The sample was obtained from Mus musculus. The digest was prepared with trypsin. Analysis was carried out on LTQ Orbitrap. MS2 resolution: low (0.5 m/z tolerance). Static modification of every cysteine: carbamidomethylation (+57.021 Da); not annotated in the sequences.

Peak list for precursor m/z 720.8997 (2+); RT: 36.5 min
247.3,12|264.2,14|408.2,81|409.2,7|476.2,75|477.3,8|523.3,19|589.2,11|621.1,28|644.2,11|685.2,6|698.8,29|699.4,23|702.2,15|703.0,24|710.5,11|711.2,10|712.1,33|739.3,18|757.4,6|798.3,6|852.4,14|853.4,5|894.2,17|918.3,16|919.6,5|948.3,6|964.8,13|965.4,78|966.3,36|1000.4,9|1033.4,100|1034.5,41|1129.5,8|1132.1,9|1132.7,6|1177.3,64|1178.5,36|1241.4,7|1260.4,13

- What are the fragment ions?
  y3 408.2 | y4 523.3 | y6 739.3 | y7 852.4 | y8 965.4 | y10 1177.3 | b2 264.2 | b4 476.2 | b5 589.2 | b6 702.2 | b8 918.3 | b9 1033.4 | b10 1132.7 | b11 1260.4 | y8-NH3 948.3 | b6-NH3 685.2 | precursor-H2O^2 712.1 | y3 M+1 409.2 | b4 M+1 477.3 | y7 M+1 853.4 | y8 M+1 966.3 | b9 M+1 1034.5 | y10 M+1 1178.5

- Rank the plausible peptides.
  #1 TR(+6.02)PDLISEDVQR(+6.02) [99%]

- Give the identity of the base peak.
  Identity of m/z 1033.4: b9 - the first 9 residues (TRPDLISED), charge 1+.

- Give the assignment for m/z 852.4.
  mz=852.4; ion=y7; description=the last 7 residues (ISEDVQR), charge 1+

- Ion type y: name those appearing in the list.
  y3, y4, y6, y7, y8 and y10.

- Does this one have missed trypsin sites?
  The peptide contains none.